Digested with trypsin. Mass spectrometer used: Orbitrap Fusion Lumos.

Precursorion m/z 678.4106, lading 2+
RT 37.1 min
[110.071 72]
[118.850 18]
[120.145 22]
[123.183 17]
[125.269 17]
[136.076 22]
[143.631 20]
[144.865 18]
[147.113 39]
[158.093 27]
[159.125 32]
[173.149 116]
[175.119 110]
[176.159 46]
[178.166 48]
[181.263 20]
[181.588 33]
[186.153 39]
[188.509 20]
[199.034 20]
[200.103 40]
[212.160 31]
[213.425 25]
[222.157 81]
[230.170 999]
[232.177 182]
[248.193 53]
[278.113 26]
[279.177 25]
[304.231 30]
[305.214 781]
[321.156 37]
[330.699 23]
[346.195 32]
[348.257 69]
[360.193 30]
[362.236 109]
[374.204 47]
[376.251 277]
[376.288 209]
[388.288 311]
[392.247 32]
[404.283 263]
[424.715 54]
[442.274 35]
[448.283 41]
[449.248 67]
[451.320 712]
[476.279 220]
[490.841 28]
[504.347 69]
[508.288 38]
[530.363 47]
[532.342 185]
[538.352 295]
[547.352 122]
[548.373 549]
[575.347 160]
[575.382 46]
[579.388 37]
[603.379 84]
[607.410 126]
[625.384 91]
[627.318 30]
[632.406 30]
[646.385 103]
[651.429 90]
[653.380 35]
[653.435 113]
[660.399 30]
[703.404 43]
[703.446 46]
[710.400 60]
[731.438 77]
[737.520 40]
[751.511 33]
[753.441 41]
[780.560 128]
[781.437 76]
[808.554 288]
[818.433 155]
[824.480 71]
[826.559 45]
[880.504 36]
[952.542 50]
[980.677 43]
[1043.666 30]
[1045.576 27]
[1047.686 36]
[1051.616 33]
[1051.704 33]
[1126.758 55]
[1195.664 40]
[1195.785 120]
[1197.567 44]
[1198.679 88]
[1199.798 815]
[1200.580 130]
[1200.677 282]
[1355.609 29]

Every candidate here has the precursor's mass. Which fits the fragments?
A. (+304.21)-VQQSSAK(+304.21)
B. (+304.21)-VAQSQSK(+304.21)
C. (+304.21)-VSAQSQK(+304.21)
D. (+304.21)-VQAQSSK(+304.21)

D, peptide (+304.21)-VQAQSSK(+304.21). The b and y ion matches total 6 for A, 6 for B, 4 for C and 10 for D.

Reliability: high, 98%
Identified fragments: 451.320 (y1+); 538.352 (y2+); 625.384 (y3+); 753.441 (y4+); 824.480 (y5+); 952.542 (y6+); 404.283 (b1+); 532.342 (b2+); 603.379 (b3+); 731.438 (b4+); 376.288 (a1+); 504.347 (a2+); 575.382 (a3+); 703.446 (a4+); 305.214 (whole tag)
Likely also present: (+304.21)-GNVAGDSK(+304.21)/2 at m/z 678.39, with 476.279 (b2+); 575.347 (b3+); 646.385 (b4+); 653.380 (y3+); 703.404 (b5+); 710.400 (y4+); 781.437 (y5+); 818.433 (b6+); 880.504 (y6+)